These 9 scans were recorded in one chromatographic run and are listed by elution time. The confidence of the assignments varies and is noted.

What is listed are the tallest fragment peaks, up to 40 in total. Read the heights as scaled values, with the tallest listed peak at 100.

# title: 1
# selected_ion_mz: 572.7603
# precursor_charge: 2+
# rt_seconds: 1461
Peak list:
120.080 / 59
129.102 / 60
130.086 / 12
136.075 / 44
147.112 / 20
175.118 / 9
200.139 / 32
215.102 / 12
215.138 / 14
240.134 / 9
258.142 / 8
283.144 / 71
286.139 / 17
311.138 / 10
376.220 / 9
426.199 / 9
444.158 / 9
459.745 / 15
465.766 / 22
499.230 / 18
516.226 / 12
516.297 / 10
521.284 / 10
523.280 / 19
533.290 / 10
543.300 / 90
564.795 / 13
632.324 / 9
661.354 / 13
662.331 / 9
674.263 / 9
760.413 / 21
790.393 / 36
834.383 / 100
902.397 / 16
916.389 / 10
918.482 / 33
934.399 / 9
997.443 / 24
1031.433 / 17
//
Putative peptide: unassigned

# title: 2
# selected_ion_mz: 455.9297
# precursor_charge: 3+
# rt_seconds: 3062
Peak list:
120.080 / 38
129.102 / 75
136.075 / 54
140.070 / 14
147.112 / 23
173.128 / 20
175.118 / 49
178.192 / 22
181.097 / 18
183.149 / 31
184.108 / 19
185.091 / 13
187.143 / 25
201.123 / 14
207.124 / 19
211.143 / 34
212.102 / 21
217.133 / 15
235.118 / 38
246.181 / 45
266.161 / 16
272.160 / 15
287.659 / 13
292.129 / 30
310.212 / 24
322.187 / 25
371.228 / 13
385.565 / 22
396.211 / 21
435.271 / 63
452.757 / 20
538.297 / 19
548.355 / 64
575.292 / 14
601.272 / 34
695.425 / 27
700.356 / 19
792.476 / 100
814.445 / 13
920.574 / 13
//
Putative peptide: QT[Dehydrated]PHKPFLLFR (0.85)
Species: Homo sapiens
Peak annotations:
- y1, 175.118
- y2, 322.187
- y3, 435.271
- y4, 548.355
- y5, 695.425
- y6, 792.476
- y7, 920.574
- y9^3, 385.565
- b2, 212.102
- b5^2, 287.659
- b3-NH3, 292.129
- a2, 184.108
- internal T[Dehydrated]P, 181.097
- internal PH-CO, 207.124
- internal PH, 235.118
- internal HK, 266.161
- Imm-F, 120.080

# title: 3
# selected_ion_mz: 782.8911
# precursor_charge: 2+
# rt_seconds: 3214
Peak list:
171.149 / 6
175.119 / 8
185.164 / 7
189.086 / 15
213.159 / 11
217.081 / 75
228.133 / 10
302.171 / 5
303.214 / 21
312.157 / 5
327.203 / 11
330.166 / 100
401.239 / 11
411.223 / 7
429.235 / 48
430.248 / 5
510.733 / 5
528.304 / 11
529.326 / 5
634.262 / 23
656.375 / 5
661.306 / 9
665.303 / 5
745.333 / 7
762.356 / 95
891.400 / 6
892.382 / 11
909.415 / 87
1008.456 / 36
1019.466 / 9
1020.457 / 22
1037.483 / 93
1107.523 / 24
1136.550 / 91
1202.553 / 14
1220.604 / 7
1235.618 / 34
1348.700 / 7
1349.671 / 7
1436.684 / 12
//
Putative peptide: no peptide assigned

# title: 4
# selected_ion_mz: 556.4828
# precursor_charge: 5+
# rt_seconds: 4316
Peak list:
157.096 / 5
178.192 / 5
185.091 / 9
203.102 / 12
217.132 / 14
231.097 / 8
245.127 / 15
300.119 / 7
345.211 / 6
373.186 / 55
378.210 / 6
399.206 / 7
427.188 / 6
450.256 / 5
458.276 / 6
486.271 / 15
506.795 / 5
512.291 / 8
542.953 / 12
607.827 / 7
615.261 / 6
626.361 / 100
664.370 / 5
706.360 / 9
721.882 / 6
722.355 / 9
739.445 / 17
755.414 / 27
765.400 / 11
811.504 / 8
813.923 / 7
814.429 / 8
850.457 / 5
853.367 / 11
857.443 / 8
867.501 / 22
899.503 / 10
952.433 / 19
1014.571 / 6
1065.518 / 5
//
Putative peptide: no reliable match

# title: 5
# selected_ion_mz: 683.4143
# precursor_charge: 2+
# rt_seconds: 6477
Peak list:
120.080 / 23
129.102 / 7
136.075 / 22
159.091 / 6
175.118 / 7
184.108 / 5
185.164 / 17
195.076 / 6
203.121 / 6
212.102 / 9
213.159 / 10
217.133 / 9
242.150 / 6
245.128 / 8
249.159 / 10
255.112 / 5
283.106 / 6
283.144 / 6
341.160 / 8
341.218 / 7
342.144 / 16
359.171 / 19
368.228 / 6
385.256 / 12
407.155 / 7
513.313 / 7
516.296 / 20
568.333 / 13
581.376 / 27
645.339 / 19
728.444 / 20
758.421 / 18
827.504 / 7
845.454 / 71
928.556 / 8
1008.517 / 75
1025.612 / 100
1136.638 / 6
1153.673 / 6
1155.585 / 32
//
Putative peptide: VLQPTVFPVVPR[Methyl] (0.55)
Peak annotations:
- y3, 385.256
- y5, 581.376
- y6, 728.444
- y7, 827.504
- y8, 928.556
- y9, 1025.612
- y9^2, 513.313
- y10, 1153.673
- b2, 213.159
- b3, 341.218
- y3-NH3, 368.228
- y10-NH3, 1136.638
- y10-H2O^2, 568.333
- a2, 185.164
- Imm-F, 120.080

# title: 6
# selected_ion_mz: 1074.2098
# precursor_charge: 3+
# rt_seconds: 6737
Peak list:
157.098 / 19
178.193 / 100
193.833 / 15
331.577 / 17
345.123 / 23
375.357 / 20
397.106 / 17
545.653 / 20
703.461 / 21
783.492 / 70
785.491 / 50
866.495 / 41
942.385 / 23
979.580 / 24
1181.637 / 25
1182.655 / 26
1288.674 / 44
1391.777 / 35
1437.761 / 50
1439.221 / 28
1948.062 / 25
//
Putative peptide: SPC[Carbamidomethyl]PSNPITRPAYQGSNPISDIWAIHALR as its M+2 isotope (0.60)
Peak annotations:
- y7, 866.495
- y8, 979.580
- y10, 1181.637
- y12, 1391.777
- y23^2, 1288.674
- y26^2, 1437.761
- b3, 345.123
- a2, 157.098

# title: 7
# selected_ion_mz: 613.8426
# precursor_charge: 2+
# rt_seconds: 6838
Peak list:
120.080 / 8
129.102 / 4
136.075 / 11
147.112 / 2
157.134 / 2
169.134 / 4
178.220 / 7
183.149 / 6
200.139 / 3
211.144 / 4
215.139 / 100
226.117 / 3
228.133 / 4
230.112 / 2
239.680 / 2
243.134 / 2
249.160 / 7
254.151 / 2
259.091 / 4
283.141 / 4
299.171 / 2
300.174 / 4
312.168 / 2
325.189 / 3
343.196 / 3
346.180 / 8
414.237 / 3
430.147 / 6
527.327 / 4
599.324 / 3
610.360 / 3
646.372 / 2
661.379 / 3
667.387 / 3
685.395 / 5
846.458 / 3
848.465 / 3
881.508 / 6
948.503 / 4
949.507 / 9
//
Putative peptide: LATQLTGPVMPV (0.99)
Species: Homo sapiens
Peak annotations:
- y2, 215.139
- y3, 346.180
- y6, 599.324
- b4, 414.237
- b5, 527.327
- b7, 685.395
- b9, 881.508
- b6-H2O, 610.360
- b7-H2O, 667.387
- a2, 157.134
- internal TQ, 230.112
- internal GPV, 254.151
- internal TQL-H2O, 325.189
- internal TQL, 343.196

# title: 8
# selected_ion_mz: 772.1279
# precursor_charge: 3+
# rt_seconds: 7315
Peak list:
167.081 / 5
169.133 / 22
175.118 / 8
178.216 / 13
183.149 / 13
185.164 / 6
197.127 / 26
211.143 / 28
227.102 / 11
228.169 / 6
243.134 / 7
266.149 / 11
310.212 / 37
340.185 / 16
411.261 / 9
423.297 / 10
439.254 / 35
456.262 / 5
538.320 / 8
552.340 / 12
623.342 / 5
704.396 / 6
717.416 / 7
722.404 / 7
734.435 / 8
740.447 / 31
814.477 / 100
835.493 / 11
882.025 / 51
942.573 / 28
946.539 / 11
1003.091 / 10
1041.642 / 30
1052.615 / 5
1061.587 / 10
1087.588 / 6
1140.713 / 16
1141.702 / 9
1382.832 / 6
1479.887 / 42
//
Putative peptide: IPVIEPSVPELVVKPGATVTLR (0.99)
Species: Homo sapiens
Peak annotations:
- y1, 175.118
- y7, 717.416
- y8, 814.477
- y9, 942.573
- y10, 1041.642
- y11, 1140.713
- y13, 1382.832
- y14, 1479.887
- y14^2, 740.447
- y17^2, 882.025
- y18^2, 946.539
- y19^2, 1003.091
- y20^2, 1052.615
- y21^3, 734.435
- b2, 211.143
- b3, 310.212
- b4, 423.297
- b5, 552.340
- b8, 835.493
- b10, 1061.587
- a2, 183.149
- internal PV-CO, 169.133
- internal PV, 197.127
- internal EP, 227.102
- internal VK, 228.169
- internal IE, 243.134
- internal IEP, 340.185
- internal PVIE, 439.254
- internal PELVV, 538.320
- internal PVIEPS, 623.342

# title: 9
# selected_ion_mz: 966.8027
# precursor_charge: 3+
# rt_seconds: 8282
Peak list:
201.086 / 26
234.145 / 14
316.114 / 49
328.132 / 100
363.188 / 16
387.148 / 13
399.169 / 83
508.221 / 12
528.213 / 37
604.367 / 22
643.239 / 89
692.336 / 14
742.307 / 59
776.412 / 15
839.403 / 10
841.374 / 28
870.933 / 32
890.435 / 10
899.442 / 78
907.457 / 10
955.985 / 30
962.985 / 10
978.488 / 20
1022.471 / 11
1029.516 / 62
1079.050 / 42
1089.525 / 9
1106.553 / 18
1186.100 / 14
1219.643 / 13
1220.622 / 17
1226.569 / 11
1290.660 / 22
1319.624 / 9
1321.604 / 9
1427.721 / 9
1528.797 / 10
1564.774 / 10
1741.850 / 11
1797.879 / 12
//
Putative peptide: C[Pyro-carbamidomethyl]LAAEDVVFIGPDTHAIQAMGDKIESK (0.70)
Peak annotations:
- y2, 234.145
- y3, 363.188
- y5, 604.367
- y7, 776.412
- y8, 907.457
- y9, 978.488
- y10, 1106.553
- y11, 1219.643
- y12, 1290.660
- y13, 1427.721
- y16^2, 870.933
- y17, 1797.879
- y17^2, 899.442
- y18^2, 955.985
- y19^2, 1029.516
- y20^2, 1079.050
- y22^2, 1186.100
- b3, 328.132
- b4, 399.169
- b5, 528.213
- b6, 643.239
- b7, 742.307
- b8, 841.374
- y8-NH3, 890.435
- y10-NH3, 1089.525
- internal AE, 201.086
- internal AED, 316.114
- internal AAED, 387.148

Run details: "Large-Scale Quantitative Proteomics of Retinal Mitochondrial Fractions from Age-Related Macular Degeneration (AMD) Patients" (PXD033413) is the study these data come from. Sample source (organism): Homo sapiens. Digestion: trypsin. These spectra were measured on Orbitrap Fusion Lumos.